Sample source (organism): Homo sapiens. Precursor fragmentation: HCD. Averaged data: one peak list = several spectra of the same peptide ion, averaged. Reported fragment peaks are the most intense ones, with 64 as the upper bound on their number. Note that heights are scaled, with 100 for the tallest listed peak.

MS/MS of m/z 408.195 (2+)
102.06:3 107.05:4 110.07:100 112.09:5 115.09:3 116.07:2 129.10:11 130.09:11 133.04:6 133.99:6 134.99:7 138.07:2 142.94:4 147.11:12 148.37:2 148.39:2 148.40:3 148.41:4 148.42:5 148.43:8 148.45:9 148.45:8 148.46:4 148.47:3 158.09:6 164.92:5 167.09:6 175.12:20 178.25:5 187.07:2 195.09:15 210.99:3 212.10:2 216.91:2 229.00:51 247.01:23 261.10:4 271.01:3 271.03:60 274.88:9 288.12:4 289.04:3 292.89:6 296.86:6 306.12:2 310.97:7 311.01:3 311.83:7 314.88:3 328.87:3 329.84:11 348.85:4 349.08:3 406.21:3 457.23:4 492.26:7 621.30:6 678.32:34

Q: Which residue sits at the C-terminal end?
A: Residue: lysine (K).

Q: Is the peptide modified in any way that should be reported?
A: Yes, record carbamidomethylation on C4.

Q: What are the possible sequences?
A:
* HGEC(cam)GKK [99%]

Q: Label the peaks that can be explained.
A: 102.06 [Imm-E] | 110.07 [Imm-H] | 129.10 [y1-H2O+] | 130.09 [y1-NH3+] | 133.04 [Imm-C(cam)] | 147.11 [y1+] | 167.09 [a2+] | 195.09 [b2+] | 306.12 [b3-H2O+] | 492.26 [y4+] | 621.30 [y5+] | 678.32 [y6+]